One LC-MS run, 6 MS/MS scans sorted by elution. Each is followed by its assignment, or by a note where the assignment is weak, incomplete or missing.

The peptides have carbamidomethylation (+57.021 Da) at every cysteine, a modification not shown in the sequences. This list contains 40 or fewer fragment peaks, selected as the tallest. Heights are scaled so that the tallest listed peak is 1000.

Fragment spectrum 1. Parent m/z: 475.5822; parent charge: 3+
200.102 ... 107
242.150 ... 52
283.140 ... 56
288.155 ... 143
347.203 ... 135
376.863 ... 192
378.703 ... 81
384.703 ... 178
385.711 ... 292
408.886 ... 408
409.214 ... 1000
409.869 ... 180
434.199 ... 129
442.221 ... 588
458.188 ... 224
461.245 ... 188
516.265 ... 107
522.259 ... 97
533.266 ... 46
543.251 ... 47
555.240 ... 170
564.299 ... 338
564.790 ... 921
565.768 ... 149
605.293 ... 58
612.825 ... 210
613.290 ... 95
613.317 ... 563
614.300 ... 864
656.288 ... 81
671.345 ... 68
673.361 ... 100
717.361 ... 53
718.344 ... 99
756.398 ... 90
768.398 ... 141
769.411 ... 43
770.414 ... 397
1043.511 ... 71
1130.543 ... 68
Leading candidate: GAAPPGQKGQAN(+0.98)ATR
Match probability: 0.60
Also possible: GAAPPGQ(+0.98)KGQANATR [0.10]; GAAPPGQKGQ(+0.98)ANATR [0.10]
Interpreted peaks (first sequence): 409.214: y12³⁺, 564.790: y11²⁺, 613.317: y12²⁺, 347.203: y3, 200.102: b3, 516.265: y10²⁺, 718.344: y7, 283.140: PGQ internal, 533.266: y5

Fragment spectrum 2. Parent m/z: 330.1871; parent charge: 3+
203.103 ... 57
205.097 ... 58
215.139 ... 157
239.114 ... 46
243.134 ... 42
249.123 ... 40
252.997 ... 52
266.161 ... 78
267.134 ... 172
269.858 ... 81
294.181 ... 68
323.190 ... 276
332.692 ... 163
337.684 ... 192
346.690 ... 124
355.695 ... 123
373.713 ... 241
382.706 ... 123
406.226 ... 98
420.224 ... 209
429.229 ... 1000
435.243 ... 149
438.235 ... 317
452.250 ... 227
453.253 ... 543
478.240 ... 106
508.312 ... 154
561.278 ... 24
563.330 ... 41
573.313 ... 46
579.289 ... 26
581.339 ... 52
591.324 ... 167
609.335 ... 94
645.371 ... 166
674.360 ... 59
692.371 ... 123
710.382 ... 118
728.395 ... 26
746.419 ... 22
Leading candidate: IETHKLTF
Match probability: 0.99
Also possible: nothing close
Modifications: none; Calculated monoisotopic mass: 987.5389 Da; Explained intensity: 52%; Taxon: Homo sapiens; Termini: one end was not made by the enzyme
Interpreted peaks: 429.229: y7-H2O²⁺, 438.235: y7²⁺, 323.190: y5²⁺, 373.713: y6²⁺, 267.134: y2, 591.324: b5-H2O, 645.371: y5, 215.139: a2, 508.312: y4, 609.335: b5, 266.161: HK internal, 581.339: a5, 239.114: TH internal, 243.134: b2, 249.123: y2-H2O, 746.419: y6

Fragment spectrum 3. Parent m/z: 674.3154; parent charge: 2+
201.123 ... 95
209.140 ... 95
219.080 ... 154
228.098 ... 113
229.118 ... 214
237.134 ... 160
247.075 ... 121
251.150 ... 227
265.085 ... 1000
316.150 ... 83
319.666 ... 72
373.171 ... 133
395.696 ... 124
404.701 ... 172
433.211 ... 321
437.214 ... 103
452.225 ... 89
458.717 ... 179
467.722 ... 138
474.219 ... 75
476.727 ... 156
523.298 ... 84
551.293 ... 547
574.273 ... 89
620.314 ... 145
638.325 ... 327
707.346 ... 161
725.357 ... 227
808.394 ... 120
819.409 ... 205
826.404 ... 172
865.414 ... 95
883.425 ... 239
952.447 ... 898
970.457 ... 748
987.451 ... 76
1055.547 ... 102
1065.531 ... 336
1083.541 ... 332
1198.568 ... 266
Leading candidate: HLSNVSSTGSIDM
Match probability: 0.99
Also possible: nothing close
Modifications: none; Calculated monoisotopic mass: 1346.6136 Da; Explained intensity: 83%; Taxon: Homo sapiens; Termini: one end was not made by the enzyme
Interpreted peaks: 265.085: y2, 952.447: b10-H2O, 970.457: b10, 551.293: b5, 1065.531: b11-H2O, 1083.541: b11, 638.325: b6, 433.211: b9-H2O²⁺, 1198.568: b12, 883.425: b9, 725.357: b7, 251.150: b2, 229.118: ID internal, 826.404: b8, 404.701: b8-H2O²⁺, 707.346: b7-H2O, 476.727: b10-H2O²⁺, 620.314: b6-H2O, 373.171: GSID internal, 247.075: y2-H2O, 808.394: b8-H2O, 1055.547: a11, 865.414: b9-H2O, 201.123: LS internal, 452.225: b4, 523.298: a5, 316.150: SID internal, 319.666: b6²⁺

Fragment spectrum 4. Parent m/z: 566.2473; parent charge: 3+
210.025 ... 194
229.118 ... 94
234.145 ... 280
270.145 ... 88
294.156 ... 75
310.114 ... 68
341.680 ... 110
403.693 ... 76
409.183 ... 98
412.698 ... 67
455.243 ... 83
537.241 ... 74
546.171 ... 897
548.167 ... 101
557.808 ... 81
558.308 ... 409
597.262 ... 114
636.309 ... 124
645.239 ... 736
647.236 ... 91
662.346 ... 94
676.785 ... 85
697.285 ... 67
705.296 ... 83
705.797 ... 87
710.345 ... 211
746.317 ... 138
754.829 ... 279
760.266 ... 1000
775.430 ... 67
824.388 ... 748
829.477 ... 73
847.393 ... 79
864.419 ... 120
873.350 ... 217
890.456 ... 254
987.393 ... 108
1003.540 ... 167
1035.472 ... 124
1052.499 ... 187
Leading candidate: unassigned

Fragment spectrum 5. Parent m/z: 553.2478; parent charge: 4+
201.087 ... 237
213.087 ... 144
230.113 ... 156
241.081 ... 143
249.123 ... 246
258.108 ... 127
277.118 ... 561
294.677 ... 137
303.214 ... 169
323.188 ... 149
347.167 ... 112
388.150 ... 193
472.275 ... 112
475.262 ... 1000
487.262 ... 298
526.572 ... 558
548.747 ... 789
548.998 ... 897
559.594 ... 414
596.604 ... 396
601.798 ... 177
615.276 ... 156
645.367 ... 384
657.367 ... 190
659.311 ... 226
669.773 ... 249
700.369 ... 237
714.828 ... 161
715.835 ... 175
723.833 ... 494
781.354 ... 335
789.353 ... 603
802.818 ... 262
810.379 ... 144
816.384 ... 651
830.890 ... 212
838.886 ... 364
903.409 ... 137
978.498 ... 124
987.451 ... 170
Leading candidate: QEFEVMEDHAGT(+27.99)YGLGDRK
Match probability: 0.85
Also possible: nothing close
Modifications: formylation on T12; Calculated monoisotopic mass: 2208.9746 Da; Explained intensity: 69%; Taxon: Homo sapiens
Interpreted peaks: 475.262: y4, 548.998: prec-NH3⁴⁺, 548.747: prec-H2O⁴⁺, 789.353: y14²⁺, 277.118: EF internal, 526.572: y14³⁺, 723.833: y13²⁺, 559.594: y15³⁺, 645.367: y6, 838.886: y15²⁺, 802.818: b14-H2O²⁺, 249.123: EF-CO internal, 659.311: y12²⁺, 388.150: b3-NH3, 601.798: y11²⁺, 303.214: y2, 714.828: y13-H2O²⁺, 230.113: a2, 615.276: b5-H2O, 323.188: y6²⁺, 241.081: b2-NH3, 294.677: y5²⁺, 903.409: y16²⁺, 258.108: b2

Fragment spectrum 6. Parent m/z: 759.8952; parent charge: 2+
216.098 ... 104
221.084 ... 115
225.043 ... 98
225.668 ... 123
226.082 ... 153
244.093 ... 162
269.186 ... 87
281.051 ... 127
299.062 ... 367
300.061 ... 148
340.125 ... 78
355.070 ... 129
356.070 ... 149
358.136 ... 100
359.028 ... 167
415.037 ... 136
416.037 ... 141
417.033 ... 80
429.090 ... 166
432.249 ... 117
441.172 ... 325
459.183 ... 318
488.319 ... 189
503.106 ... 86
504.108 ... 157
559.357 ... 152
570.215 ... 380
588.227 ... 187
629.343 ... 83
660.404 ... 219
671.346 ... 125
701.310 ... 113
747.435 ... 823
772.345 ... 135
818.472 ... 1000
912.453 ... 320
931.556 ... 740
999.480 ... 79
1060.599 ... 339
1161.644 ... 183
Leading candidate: (+27.99)-SQNTELASTASLLR
Match probability: 0.70
Also possible: S(+27.99)QNTELASTASLLR [0.15]
Taxon: Homo sapiens
Interpreted peaks (first sequence): 818.472: y8, 747.435: y7, 931.556: y9, 570.215: b5-H2O, 1060.599: y10, 441.172: b4-H2O, 459.183: b4, 660.404: y6, 488.319: y4, 588.227: b5, 1161.644: y11, 244.093: b2, 226.082: b2-H2O, 559.357: y5, 772.345: b7, 701.310: b6, 216.098: a2, 358.136: b3, 629.343: y12-H2O²⁺, 340.125: b3-H2O

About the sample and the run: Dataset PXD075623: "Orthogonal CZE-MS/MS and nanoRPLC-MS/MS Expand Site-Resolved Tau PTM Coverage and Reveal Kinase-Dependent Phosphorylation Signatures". Sampled organism(s): Homo sapiens. Recombinant human tau isoforms (2N4R, 1N4R, 0N3R) were phosphorylated in vitro by different kinases (GSK3β, TTBK1, DYRK1A, CDK) or left untreated, to map kinase-specific phosphorylation, acetylation and methylation sites. Digests were analyzed by both CZE-MS/MS and nanoRPLC-MS/MS in technical triplicates, and site lists were compiled across platforms. Proteins were digested with trypsin. Mass spectrometer: Orbitrap Exploris 480. Fragmentation method: HCD.